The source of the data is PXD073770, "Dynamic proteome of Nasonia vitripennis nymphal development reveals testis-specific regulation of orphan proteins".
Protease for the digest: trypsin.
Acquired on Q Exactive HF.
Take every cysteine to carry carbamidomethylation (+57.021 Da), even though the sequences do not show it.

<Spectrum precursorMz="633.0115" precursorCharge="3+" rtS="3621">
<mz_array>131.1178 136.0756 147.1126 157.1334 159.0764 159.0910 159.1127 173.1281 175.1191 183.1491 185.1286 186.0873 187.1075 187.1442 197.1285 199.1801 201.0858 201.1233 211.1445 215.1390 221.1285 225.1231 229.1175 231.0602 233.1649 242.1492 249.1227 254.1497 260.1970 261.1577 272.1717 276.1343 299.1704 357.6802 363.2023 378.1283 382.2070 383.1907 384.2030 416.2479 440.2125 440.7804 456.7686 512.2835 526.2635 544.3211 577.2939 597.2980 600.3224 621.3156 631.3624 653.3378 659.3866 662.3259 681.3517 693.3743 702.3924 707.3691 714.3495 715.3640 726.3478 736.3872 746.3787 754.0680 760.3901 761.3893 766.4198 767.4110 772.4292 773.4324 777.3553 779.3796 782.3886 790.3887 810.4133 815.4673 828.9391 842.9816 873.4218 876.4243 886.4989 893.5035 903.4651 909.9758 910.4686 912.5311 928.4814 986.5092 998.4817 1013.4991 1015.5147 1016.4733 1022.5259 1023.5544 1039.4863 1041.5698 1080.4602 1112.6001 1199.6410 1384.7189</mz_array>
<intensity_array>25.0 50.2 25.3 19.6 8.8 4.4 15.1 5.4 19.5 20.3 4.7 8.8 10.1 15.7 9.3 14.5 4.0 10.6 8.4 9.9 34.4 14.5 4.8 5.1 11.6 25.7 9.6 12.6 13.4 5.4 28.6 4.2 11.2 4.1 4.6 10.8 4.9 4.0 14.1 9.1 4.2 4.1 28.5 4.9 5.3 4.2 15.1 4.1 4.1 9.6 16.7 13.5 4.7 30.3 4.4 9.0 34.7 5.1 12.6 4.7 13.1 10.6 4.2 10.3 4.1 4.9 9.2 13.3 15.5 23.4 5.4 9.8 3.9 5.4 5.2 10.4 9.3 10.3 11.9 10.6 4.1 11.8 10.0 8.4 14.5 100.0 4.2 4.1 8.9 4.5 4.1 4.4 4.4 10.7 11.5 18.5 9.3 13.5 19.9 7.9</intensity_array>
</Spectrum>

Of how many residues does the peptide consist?
Number of residues: 18.

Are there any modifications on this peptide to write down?
No modifications to list.

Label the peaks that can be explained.
147.11 (y(1)) | 260.20 (y(2)) | 544.32 (y(4)) | 702.39 (y(6)) | 815.47 (y(7)) | 912.53 (y(8)) | 456.77 (y(8) 2+) | 1041.57 (y(9)) | 1112.60 (y(10)) | 1199.64 (y(11)) | 600.32 (y(11) 2+) | 1384.72 (y(13)) | 242.15 (b(2)) | 299.17 (b(3)) | 1023.55 (y(9)-H2O) | 512.28 (y(9)-H2O 2+) | 225.12 (b(2)-NH3) | 382.21 (b(4)-H2O) | 383.19 (b(4)-NH3) | 681.35 (b(7)-NH3) | 767.41 (b(8)-H2O) | 810.41 (b(16)-H2O 2+) | 653.34 (int PIASHF)

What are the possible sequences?
LQGTLGQSAEPIASHFIK
How sure: 99%

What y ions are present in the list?
y1, y2, y4, y6, y7, y8, y9, y10, y11 and y13.

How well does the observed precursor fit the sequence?
Expected m/z 633.0108; deviation +1.1 ppm.